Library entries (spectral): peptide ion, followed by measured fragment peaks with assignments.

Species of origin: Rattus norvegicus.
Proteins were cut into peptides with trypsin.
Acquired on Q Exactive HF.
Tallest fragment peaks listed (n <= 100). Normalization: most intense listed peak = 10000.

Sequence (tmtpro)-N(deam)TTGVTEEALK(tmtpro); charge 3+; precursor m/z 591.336
"110.07","636"
"140.07","143"
"155.08","113"
"157.13","339" = internal AL-CO
"168.07","146"
"170.04","177"
"173.09","184" = internal EA-CO
"175.12","220"
"179.17","102"
"183.11","304" = internal VT-H2O
"185.09","243" = internal TT-H2O
"185.13","103" = internal AL
"187.07","118"
"201.09","210" = internal EA
"201.12","216" = internal VT
"203.10","1082" = internal TT
"213.09","757" = internal TE-H2O
"230.17","816"
"231.10","2368" = internal TE
"232.18","295"
"233.18","557"
"240.13","794" = internal TGV-H2O
"241.08","536" = internal EE-H2O
"258.14","213" = internal TGV
"259.09","1074" = internal EE
"282.71","240" = y2++
"305.21","811" = intact tag
"312.12","171" = internal EEA-H2O
"322.24","122"
"323.23","231"
"330.13","217" = internal EEA
"340.18","128"
"341.18","144"
"342.13","300" = internal TEE-H2O
"360.14","1136" = internal TEE
"375.72","172"
"388.29","470"
"413.17","115"
"413.22","108"
"420.24","1606" = b1
"430.73","113"
"431.18","145" = internal TEEA
"450.32","490"
"451.32","9673" = y1
"461.30","213"
"477.26","1126"
"490.77","110"
"504.76","119"
"508.34","495"
"520.35","110"
"521.29","812" = b2
"546.28","654"
"563.31","3601"
"563.40","302"
"564.40","5791" = y2
"578.31","217"
"579.38","302"
"586.32","995"
"604.33","700" = b3-H2O
"615.38","321"
"617.39","183"
"622.34","2428" = b3
"635.33","272"
"635.44","3213" = y3
"651.36","170" = a4
"661.35","1802" = b4-H2O
"678.35","480"
"679.36","10000" = b4
"732.42","101"
"746.47","438" = y4-H2O
"749.43","113"
"750.43","1904" = a5
"760.42","141" = b5-H2O
"762.39","304"
"764.48","1472" = y4
"777.42","320"
"778.43","8018" = b5
"811.50","200"
"833.47","413"
"835.44","219"
"843.45","307"
"860.46","113"
"861.46","4995" = b6-H2O
"875.52","171" = y5-H2O
"879.47","3960" = b6
"893.53","476" = y5
"956.57","149"
"957.57","362"
"960.58","376"
"962.51","554"
"980.52","130" = a7
"990.51","1166" = b7-H2O
"994.57","274" = y6
"1008.52","1346" = b7
"1021.65","171"
"1038.63","335"
"1117.71","876"
"1119.55","293" = b8-H2O
"1137.56","737" = b8
"1208.60","337" = b9
Match probability: 0.99

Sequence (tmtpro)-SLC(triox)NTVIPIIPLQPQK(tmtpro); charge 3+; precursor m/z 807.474
"110.07","292"
"115.09","204"
"120.08","1499"
"136.08","933"
"159.09","306"
"175.12","327"
"183.15","2725" = internal IP-CO
"197.13","168"
"201.12","180" = internal TV
"211.14","3416" = internal IP
"226.12","570" = internal QP
"228.17","249"
"230.17","521"
"232.18","253"
"242.15","189" = internal LQ
"281.18","190"
"305.21","934" = intact tag
"323.22","445"
"324.23","867" = internal IPI
"337.15","172"
"339.20","2184" = internal PLQ
"348.26","818"
"366.27","173"
"388.29","406"
"392.25","1415" = b1
"393.74","525"
"418.30","447"
"427.21","255"
"440.28","267"
"448.23","249"
"450.32","175"
"451.32","2881" = y1
"452.29","241" = internal IPLQ
"477.34","159" = a2
"487.32","214" = b2-H2O
"499.30","177" = y6-NH3++
"505.33","2434" = b2
"508.34","289"
"533.84","160"
"534.36","160"
"538.35","155"
"548.37","2469"
"562.35","1118" = y2-NH3
"563.26","237"
"574.35","572"
"579.38","824" = y2
"656.32","806" = b3
"659.41","207" = y3-NH3
"662.42","182" = internal PIIPLQ
"675.43","448"
"676.43","10000" = y3
"688.39","1016"
"692.46","163"
"704.46","195"
"715.41","172"
"725.35","330"
"726.32","381"
"736.40","154"
"742.37","280" = a4
"743.41","545"
"770.37","1949" = b4
"779.48","384"
"786.48","302" = y4-H2O
"787.46","796" = y4-NH3
"804.49","324" = y4
"827.39","663"
"843.42","206" = a5
"853.40","3035" = b5-H2O
"856.50","208"
"871.41","2600" = b5
"881.43","159"
"898.46","294"
"907.45","212"
"917.57","204" = y5
"924.48","340"
"925.46","813"
"952.47","2196" = b6-H2O
"970.48","703" = b6
"997.60","272" = y6-NH3
"1013.62","670"
"1014.63","2937" = y6
"1065.56","198" = b7-H2O
"1066.54","544" = b7-NH3
"1070.59","439"
"1083.57","550" = b7
"1127.71","170" = y7
"1282.76","351"
"1300.77","671"
"1337.85","293" = y9
"1383.67","250"
"1395.85","165"
"1413.86","471"
"1452.77","350"
"1456.78","290"
"1496.76","213"
"1575.92","438"
"1612.91","909"
"1881.13","175"
"2049.22","168"
"2827.53","249"
Match probability: 0.90

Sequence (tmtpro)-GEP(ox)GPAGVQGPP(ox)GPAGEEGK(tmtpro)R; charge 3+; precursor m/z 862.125
"175.12","352" = y1
"230.17","369"
"233.18","132"
"268.13","121" = internal P(ox)GP
"305.21","155" = intact tag
"339.17","149" = internal P(ox)GPA
"362.24","307" = b1
"396.19","219" = internal QGPP(ox)
"463.28","300" = a2
"467.26","170"
"490.28","159" = y6++
"491.28","1644" = b2
"495.26","228" = internal P(ox)GPAGV
"507.22","104"
"604.33","115" = b3
"623.31","199"
"643.34","311" = b4-H2O
"664.44","522" = y3
"680.34","142"
"740.39","128" = b5-H2O
"758.40","471" = b5
"793.48","367" = y4
"801.44","206" = a6
"811.43","148" = b6-H2O
"829.44","1024" = b6
"886.46","1699" = b7
"957.53","339" = a8
"979.55","271" = y6
"985.53","1173" = b8
"1014.48","112"
"1085.59","119" = a9
"1113.59","875" = b9
"1147.64","792" = y8
"1161.59","130"
"1170.61","1356" = b10
"1204.66","151" = y9
"1204.67","317"
"1254.62","185"
"1258.64","386"
"1300.68","149" = y10-NH3
"1310.65","205"
"1315.66","481"
"1317.71","1945" = y10
"1397.73","386" = y11-NH3
"1414.76","3406" = y11
"1426.69","110"
"1442.72","189"
"1454.76","246" = y12-NH3
"1471.78","3206" = y12
"1582.81","793" = y13-NH3
"1599.84","1163" = y13
"1618.88","214"
"1678.91","289"
"1698.91","259" = y14
"1755.93","616" = y15
"1924.02","550" = y17
"1932.95","112"
"1936.96","603"
"1981.03","980" = y18
"2076.06","315" = y19-H2O
"2094.09","2622" = y19
"2205.12","153" = y20-H2O
"2271.11","397"
"2279.15","216"
"2351.45","122"
"2352.18","182"
"2354.19","413"
"2405.20","333"
"2410.21","1178"
"2423.22","2695"
"2427.23","7451"
"2455.23","357"
"2566.34","717"
"2583.35","10000"
Match probability: 0.90